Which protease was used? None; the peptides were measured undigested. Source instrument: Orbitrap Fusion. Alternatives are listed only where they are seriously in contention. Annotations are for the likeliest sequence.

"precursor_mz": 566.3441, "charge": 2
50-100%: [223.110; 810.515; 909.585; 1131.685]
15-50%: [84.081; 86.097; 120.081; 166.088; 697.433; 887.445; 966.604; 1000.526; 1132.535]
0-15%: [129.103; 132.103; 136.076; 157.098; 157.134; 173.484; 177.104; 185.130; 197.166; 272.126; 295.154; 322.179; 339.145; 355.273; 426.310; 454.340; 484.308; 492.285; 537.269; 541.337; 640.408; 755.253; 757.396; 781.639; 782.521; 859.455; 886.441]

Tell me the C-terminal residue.
It is phenylalanine (F).

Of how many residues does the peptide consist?
The peptide is 11 residues long.

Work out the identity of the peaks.
y1 +F (166.088) | y2 +G (223.110) | y3 +V (322.179) | y5 +GL (492.285) | b3 +KLI (355.273) | b4 +A (426.310) | b5 +D (541.337) | b6 +V (640.408) | b7 +G (697.433) | b8 +L (810.515) | b9 +V (909.585) | b10 +G (966.604) | a8 (782.521) | p (1131.685) | VG-CO internal (129.103) | VG internal (157.098) | IA-CO internal (157.134) | IA internal (185.130) | DVG internal (272.126) | K-NH3 immonium (84.081) | L/I immonium (86.097) | F immonium (120.081)

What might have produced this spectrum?
KLIADVGLVGF (0.99)

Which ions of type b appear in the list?
b3, b4, b5, b6, b7, b8, b9 and b10.